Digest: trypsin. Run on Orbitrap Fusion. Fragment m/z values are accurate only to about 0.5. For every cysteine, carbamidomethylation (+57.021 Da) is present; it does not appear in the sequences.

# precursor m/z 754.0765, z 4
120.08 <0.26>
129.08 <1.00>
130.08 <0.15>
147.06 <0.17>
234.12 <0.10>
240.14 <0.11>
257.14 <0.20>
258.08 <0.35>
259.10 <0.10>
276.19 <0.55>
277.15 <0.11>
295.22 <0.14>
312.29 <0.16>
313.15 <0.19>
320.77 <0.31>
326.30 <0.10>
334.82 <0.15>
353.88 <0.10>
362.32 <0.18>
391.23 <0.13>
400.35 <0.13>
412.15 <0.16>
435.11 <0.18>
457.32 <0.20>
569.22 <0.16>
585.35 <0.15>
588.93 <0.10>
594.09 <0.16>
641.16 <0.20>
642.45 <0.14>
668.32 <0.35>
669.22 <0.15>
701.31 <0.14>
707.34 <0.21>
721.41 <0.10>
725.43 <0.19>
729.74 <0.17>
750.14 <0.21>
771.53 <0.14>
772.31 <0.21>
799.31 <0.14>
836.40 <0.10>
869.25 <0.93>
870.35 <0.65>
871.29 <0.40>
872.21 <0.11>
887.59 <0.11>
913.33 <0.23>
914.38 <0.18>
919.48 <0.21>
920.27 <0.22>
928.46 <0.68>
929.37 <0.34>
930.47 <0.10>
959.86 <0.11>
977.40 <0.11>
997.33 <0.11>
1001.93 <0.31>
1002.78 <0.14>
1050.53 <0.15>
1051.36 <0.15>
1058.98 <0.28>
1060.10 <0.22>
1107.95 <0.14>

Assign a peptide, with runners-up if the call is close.
KKPSQVMNFDS(ph)EEEDTAKPMSYDEK
Conf.: 0.95

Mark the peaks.
y1 = 147.06, y2 = 276.19, y3 = 391.23, y5 = 641.16, y6 = 772.31, y7 = 869.25, y7^2 = 435.11, y8 = 997.33, y10^2 = 585.35, y12^2 = 707.34, y14^2 = 836.40, y16^2 = 977.40, y18^2 = 1107.95, b2 = 257.14, b5 = 569.22, b6 = 668.32, b6^2 = 334.82, b7 = 799.31, b7^2 = 400.35, b8 = 913.33, b8^2 = 457.32, y16-H3PO4^2 = 928.46, y17-H3PO4^2 = 1001.93, y18-H3PO4^2 = 1058.98, b2-NH3 = 240.14, b17-H3PO4^2 = 959.86, b2^2 or y1-H2O = 129.08, y9-NH3 or y17^2 = 1051.36, p-H3PO4^4 = 729.74, imm(F) = 120.08, b6 13C = 669.22, y7 13C = 870.35

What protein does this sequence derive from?
Homeotic protein female sterile (fs(1)h, P13709, Drosophila melanogaster), residues 933 to 957.

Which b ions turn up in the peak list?
b2, b5, b6, b7 and b8.

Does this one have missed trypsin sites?
After K1; 1 in total.

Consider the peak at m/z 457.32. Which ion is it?
m/z 457.32 is due to b8^2, that is, the first 8 residues (KKPSQVMN), charge 2+.